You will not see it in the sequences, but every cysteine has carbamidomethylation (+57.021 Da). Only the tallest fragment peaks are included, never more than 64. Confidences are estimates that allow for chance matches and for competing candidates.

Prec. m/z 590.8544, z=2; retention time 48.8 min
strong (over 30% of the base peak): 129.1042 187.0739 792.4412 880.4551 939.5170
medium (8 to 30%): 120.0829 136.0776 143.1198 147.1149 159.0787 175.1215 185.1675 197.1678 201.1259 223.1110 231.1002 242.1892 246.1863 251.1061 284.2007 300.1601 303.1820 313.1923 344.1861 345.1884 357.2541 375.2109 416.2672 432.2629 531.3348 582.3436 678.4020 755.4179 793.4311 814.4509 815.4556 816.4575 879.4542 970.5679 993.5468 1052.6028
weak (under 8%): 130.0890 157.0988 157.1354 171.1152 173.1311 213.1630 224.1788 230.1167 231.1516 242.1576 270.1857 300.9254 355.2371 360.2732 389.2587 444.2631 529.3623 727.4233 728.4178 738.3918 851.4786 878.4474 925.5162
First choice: KLFNFVSAVR
Conf.: 99%
Mods: none | Elemental formula: C56H89N15O13 | Error: +15.1 ppm | Explained intensity: 25% | Neutral mass: 1179.694 Da | Order not shown by the fragments: S7-V9
Fragment assignments:
y1	175.1215
y4	432.2629
y5	531.3348
y6	678.4020
y7	792.4412
y8	939.5170
y9	1052.6028
b2	242.1892
b3	389.2587
b2-H2O	224.1788
p-NH3(2+)	582.3436
immonium F	120.0829
Probable second peptide in the scan: DALSDM[Oxidation]ILGAR/2 at m/z 589.31, with b2 187.0739, b3 300.1601, y3 303.1820, y4 416.2672, y8 878.4474

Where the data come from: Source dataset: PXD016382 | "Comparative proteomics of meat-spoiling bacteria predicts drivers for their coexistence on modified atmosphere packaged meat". Cells lysed in 8 M urea by bead beating, reduced (DTT), alkylated (chloroacetamide), trypsin digested, desalted; nanoLC C18 50 min gradient on Q Exactive HF-X, DDA, HCD, positive mode, label-free quantification. The sample: material: bacterial cells; medium: meat simulation medium; time: exponential growth phase. Proteins were digested with trypsin. Setup: Q Exactive HF-X, HCD.